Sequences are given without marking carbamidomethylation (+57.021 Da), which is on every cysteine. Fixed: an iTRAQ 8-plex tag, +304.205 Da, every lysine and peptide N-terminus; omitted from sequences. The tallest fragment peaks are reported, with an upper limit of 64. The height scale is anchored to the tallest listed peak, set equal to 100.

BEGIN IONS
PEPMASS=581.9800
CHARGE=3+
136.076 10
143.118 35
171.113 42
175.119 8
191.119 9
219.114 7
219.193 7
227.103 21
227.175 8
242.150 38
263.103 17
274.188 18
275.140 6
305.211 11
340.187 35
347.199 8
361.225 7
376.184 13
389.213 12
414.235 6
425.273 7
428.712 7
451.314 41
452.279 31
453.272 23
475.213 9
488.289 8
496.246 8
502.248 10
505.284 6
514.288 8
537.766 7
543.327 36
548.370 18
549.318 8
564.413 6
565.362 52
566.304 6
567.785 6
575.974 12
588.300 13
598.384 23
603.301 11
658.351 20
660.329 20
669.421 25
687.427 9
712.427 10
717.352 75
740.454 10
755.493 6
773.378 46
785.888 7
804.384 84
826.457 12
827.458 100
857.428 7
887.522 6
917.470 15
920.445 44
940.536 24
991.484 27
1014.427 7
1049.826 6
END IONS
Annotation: 175.119 (y1 +R); 274.188 (y2 +V); 389.213 (y3 +D); 488.289 (y4 +V); 603.301 (y5 +D); 660.329 (y6 +G); 717.352 (y7 +G); 804.384 (y8 +S); 917.470 (y9 +L); 452.279 (b1 +F); 565.362 (b2 +L); 712.427 (b3 +F); 827.458 (b4 +D); 940.536 (b5 +L); 575.974 (precursor-H2O+++); 376.184 (int(LFD)); 305.211 (intact tag)
Match: FLFDLSGGDVDVR (near certain)
Modifications: only the fixed ones
Calculated mass: 1742.9146 Da
Precursor error: +2.0 ppm
Bonds covered: 12 of 12
Precursor neutral mass: 1742.918 Da

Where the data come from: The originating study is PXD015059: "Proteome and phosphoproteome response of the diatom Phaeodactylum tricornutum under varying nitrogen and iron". The sample material stems from Phaeodactylum tricornutum. Sample details: material: cells. Enzyme: trypsin. Which instrument? LTQ Orbitrap Velos.